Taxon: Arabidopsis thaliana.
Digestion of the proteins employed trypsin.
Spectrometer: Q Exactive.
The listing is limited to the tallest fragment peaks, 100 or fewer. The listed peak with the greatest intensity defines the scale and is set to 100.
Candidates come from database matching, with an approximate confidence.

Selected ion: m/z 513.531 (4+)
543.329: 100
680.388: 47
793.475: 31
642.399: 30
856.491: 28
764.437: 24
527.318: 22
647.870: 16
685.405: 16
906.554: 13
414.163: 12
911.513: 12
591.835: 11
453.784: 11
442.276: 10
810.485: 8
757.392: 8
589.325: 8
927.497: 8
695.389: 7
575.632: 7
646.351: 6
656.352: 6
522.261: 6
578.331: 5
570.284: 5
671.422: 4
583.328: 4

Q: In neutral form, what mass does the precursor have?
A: 2050.095 Da, i.e. (m/z − 1.00728) × 4.

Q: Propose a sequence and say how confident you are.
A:
- VKVPNSDEEFLLHPATVR (99%)

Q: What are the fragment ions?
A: int. PNSD 414.163, y8++ 453.784, y9++ 527.318, y5 543.329, y15+++ 575.632, y10-NH3++ 583.328, y10++ 591.835, y11++ 656.352, y6 680.388, y13++ 757.392, y7 793.475, y8 906.554

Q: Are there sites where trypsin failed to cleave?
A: The sequence shows 1: after K2.

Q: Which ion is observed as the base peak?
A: m/z 543.329 is labelled y5, which refers to the last 5 residues (PATVR), charge 1+.

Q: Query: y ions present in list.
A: y5, y6, y7, y8, y9, y10, y11, y13 and y15.

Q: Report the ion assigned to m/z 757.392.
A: The annotation at m/z 757.392 is y13++, which stands for the last 13 residues (SDEEFLLHPATVR), charge 2+.